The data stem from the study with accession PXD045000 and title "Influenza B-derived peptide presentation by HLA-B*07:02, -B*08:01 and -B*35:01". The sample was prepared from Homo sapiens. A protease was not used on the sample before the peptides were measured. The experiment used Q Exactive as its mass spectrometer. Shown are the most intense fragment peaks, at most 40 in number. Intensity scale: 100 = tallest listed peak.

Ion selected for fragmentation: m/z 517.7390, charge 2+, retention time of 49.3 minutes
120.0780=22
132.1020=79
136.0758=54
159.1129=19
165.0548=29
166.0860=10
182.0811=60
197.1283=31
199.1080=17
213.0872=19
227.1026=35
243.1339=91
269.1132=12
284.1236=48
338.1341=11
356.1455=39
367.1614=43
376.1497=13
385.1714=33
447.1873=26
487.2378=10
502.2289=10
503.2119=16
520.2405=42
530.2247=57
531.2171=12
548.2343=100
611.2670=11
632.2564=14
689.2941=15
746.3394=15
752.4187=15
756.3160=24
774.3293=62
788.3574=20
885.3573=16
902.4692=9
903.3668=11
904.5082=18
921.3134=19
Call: YPDATPEEL (0.95)
Calculated mass: 1033.4604 Da; Share of listed intensity explained: 69%; Backbone bonds with an ion: 5 of 8; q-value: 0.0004; Protein: E3 ubiquitin-protein ligase synoviolin (SYVN1, Q86TM6); Residues: 276-284; Protein's organism: Homo sapiens; Observed mass: 1033.463 Da; Order not fixed by the main ion series: Y1-D3, P6-E7
Marked peaks: 132.1020 (y1+), 136.0758 (immonium Y), 199.1080 (TP internal), 213.0872 (PD internal), 227.1026 (PE internal), 243.1339 (y2-H2O+), 284.1236 (PDA internal), 338.1341 (PEE-H2O internal), 356.1455 (PEE internal), 376.1497 (b3+), 385.1714 (PDAT internal), 447.1873 (b4+), 487.2378 (y4+), 520.2405 (a5+), 530.2247 (b5-H2O+), 548.2343 (b5+), 611.2670 (PDATPE internal), 746.3394 (a7+), 756.3160 (b7-H2O+), 774.3293 (b7+), 885.3573 (b8-H2O+), 903.3668 (b8+)